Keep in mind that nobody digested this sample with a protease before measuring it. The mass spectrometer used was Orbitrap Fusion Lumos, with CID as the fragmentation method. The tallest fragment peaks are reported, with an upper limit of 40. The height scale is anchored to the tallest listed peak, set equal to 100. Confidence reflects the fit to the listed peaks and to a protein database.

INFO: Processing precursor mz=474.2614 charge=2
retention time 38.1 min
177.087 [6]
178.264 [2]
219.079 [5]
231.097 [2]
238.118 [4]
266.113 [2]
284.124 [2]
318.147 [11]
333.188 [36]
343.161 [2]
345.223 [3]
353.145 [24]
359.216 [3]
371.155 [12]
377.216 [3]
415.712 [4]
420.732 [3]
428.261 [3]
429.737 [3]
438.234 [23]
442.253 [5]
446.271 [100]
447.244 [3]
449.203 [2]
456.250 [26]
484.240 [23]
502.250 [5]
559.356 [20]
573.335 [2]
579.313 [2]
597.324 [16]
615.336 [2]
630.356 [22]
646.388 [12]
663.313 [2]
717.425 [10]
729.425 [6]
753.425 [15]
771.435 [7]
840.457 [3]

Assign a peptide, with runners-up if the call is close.
* ETASILRSA 99%

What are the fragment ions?
  177.087 y2
  231.097 b2
  284.124 b3-H2O
  333.188 y3
  359.216 y7++
  371.155 b4-H2O
  377.216 b7-H2O++
  420.732 b8-H2O++
  428.261 y4-H2O
  429.737 b8++
  446.271 y4
  484.240 b5-H2O
  502.250 b5
  559.356 y5
  597.324 b6-H2O
  615.336 b6
  646.388 y6
  717.425 y7
  753.425 b7-H2O
  771.435 b7
  840.457 b8-H2O

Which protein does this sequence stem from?
DNA mismatch repair protein Msh2 (MSH2, P43246), residues 731 to 739.

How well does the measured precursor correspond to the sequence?
Calculation gives m/z 474.2615, hence an error of -0.1 ppm.

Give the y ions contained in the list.
y2, y3, y4, y5, y6 and y7.

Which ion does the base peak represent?
m/z 446.271 represents y4, namely the last 4 residues (LRSA), charge 1+.